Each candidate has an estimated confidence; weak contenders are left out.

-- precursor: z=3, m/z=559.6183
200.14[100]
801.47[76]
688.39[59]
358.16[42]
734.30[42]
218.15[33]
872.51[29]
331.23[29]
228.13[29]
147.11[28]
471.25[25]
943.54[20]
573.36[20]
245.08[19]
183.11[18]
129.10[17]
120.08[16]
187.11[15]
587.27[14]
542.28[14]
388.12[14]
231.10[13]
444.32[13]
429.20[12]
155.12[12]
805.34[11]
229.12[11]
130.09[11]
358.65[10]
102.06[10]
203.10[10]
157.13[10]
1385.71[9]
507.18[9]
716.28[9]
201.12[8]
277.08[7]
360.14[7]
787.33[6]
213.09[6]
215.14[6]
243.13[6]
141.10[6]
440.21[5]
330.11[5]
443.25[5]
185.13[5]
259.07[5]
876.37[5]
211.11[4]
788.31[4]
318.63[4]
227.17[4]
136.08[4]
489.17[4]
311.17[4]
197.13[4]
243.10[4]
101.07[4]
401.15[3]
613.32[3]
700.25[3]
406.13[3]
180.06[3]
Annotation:
| m/z | ion |
|---|---|
| 147.11 | y(1)+ |
| 218.15 | y(2)+ |
| 331.23 | y(3)+ |
| 444.32 | y(4)+ |
| 573.36 | y(5)+ |
| 688.39 | y(6)+ |
| 801.47 | y(7)+ |
| 872.51 | y(8)+ |
| 943.54 | y(9)+ |
| 228.13 | b(2)+ |
| 587.27 | b(5)+ |
| 734.30 | b(6)+ |
| 805.34 | b(7)+ |
| 876.37 | b(8)+ |
| 129.10 | y(1)-H2O+ |
| 130.09 | y(1)-NH3+ |
| 201.12 | y(2)-NH3+ |
| 1385.71 | y(13)-CH4SO+ |
| 211.11 | b(2)-NH3+ |
| 311.17 | b(3)-H2O+ |
| 440.21 | b(4)-H2O+ |
| 787.33 | b(7)-H2O+ |
| 788.31 | b(7)-NH3+ |
| 200.14 | a(2)+ |
| 157.13 | AL-CO internal |
| 185.13 | AL internal |
| 197.13 | LT-H2O internal |
| 203.10 | TE-CO internal |
| 213.09 | TE-H2O internal |
| 215.14 | LT internal |
| 227.17 | II internal |
| 229.12 | LD internal |
| 231.10 | TE internal |
| 243.13 | EI internal |
| 245.08 | DE internal |
| 259.07 | EM[Oxidation]-H2O internal |
| 277.08 | EM[Oxidation] internal |
| 358.16 | LDE internal |
| 360.14 | TEE internal |
| 388.12 | EEM[Oxidation]-H2O internal |
| 406.13 | EEM[Oxidation] internal |
| 429.20 | ALDE internal |
| 471.25 | LDEI internal |
| 507.18 | TEEM[Oxidation] internal |
| 102.06 | immonium E |
Match: NLTEEM[Oxidation]AALDEIIAK [99%]
Modifications: oxidation on M6
Chemical formula: C71H121N17O27S
Theoretical neutral mass: 1675.8339 Da
Explained intensity: 85%
Bond coverage: 11 of 14
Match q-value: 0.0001
Measured neutral mass: 1675.833 Da
Order not fixed by the main ion series: N1-L2, T3-E5

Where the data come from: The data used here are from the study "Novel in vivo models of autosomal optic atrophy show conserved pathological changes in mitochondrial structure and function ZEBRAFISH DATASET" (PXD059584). The origin of the sample is Danio rerio. Proteolysis was carried out with trypsin. The instrument used was Q Exactive. Peaks come from MaxQuant's processed lists, in which most multiply charged fragments are given as 1+.